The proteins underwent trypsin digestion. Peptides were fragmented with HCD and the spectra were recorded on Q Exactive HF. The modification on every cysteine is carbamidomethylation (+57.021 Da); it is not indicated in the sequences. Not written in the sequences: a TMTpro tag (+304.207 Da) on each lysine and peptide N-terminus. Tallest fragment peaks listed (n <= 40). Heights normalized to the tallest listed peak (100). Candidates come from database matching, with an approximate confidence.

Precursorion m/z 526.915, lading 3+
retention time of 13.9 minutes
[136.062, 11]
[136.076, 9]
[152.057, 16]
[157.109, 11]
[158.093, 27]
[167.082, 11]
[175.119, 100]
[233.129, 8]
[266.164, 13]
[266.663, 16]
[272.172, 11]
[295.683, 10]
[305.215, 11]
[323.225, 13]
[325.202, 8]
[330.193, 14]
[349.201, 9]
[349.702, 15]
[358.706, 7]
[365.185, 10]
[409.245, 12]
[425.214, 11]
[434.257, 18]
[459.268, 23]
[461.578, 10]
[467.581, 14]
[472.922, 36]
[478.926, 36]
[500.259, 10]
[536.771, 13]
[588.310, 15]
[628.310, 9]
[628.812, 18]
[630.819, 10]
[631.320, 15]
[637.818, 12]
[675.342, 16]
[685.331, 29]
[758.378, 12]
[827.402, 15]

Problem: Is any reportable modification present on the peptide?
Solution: Yes. Mods: phosphorylation on S3 and oxidation on M4.

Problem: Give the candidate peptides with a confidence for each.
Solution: ERS[Phospho]M[Oxidation]SENAVR
Confidence: confident, 98%

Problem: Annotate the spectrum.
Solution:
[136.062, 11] unknown
[136.076, 9] unknown
[152.057, 16] unknown
[157.109, 11] y1-H2O
[158.093, 27] y1-NH3
[167.082, 11] unknown
[175.119, 100] y1
[233.129, 8] unknown
[266.164, 13] unknown
[266.663, 16] unknown
[272.172, 11] unknown
[295.683, 10] b2 2+
[305.215, 11] whole tag
[323.225, 13] unknown
[325.202, 8] unknown
[330.193, 14] b3-H3PO4 2+
[349.201, 9] unknown
[349.702, 15] unknown
[358.706, 7] unknown
[365.185, 10] unknown
[409.245, 12] unknown
[425.214, 11] unknown
[434.257, 18] b1
[459.268, 23] y4
[461.578, 10] unknown
[467.581, 14] unknown
[472.922, 36] unknown
[478.926, 36] unknown
[500.259, 10] unknown
[536.771, 13] unknown
[588.310, 15] y5
[628.310, 9] unknown
[628.812, 18] unknown
[630.819, 10] unknown
[631.320, 15] unknown
[637.818, 12] unknown
[675.342, 16] y6
[685.331, 29] unknown
[758.378, 12] y7-CH4SO
[827.402, 15] unknown

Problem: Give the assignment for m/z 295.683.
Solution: m/z 295.683 corresponds to b2 2+, i.e. the first 2 residues (ER), charge 2+.

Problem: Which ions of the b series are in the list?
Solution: b1 and b2.

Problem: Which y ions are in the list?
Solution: y1, y4, y5 and y6.

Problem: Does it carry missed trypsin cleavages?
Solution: Missed cleavage count: 1; located after R2.